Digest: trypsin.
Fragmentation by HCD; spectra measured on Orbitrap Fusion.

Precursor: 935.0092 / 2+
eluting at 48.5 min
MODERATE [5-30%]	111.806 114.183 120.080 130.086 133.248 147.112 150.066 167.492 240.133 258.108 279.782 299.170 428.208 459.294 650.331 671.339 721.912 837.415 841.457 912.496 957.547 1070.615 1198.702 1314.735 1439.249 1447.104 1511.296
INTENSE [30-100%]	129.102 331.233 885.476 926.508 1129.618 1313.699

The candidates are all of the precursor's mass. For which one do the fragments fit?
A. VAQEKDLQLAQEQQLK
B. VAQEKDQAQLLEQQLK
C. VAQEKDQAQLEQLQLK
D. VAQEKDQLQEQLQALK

D fits best.

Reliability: 0.99
Annotated peaks:
147.112  y1+ +K
331.233  y3+ +AL
459.294  y4+ +Q
957.547  y8+
1070.615  y9+ +L
1198.702  y10+ +Q
1313.699  y11+ +D
885.476  y15++
299.170  b3+ +VAQ
428.208  b4+ +E
671.339  b6+ +KD
912.496  b8+ +QL
129.102  y1-H2O+
130.086  y1-NH3+
841.457  y14-NH3++
926.508  precursor-NH3++
258.108  internal QE